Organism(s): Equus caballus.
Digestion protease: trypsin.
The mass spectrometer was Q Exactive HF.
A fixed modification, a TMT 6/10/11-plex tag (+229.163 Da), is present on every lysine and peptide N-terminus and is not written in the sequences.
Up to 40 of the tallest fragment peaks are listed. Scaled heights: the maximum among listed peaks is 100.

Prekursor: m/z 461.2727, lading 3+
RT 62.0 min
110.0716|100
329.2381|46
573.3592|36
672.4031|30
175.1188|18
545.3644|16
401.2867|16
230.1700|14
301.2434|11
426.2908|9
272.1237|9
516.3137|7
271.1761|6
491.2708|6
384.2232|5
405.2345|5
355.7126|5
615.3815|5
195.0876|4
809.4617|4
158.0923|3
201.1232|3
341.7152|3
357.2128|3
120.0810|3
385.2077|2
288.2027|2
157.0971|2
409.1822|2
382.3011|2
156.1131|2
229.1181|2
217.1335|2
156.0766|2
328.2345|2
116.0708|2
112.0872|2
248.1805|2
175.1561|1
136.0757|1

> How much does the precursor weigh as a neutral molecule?
(m/z − 1.00728) × 3 = 1380.796 Da.

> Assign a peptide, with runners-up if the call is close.
* VPFHGVDILR [confident, 99%]

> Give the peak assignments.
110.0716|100 Imm-H
329.2381|46 b1
573.3592|36 b3
672.4031|30 y6
175.1188|18 y1
545.3644|16 a3
401.2867|16 y3
230.1700|14 cleaved tag
301.2434|11 a1
426.2908|9 b2
272.1237|9 int(GVD)
516.3137|7 y4
271.1761|6 y2-NH3
491.2708|6 b7++
384.2232|5 b5++
405.2345|5 y7++
355.7126|5 b4++
615.3815|5 y5
195.0876|4 int(HG)
809.4617|4 y7
158.0923|3 y1-NH3
201.1232|3 int(DI-CO)
341.7152|3 none
357.2128|3 none
120.0810|3 Imm-F
385.2077|2 int(GVDI)
288.2027|2 y2
157.0971|2 int(GV)
409.1822|2 int(HGVD)
382.3011|2 none
156.1131|2 none
229.1181|2 int(DI)
217.1335|2 none
156.0766|2 none
328.2345|2 none
116.0708|2 none
112.0872|2 Imm-R-NH3
248.1805|2 none
175.1561|1 none
136.0757|1 none

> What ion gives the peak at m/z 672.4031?
The m/z 672.4031 peak is y6, meaning the last 6 residues (GVDILR), charge 1+.

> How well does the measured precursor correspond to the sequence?
-8.5 ppm, based on a calculated m/z of 461.2766.

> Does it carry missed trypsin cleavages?
No missed cleavages.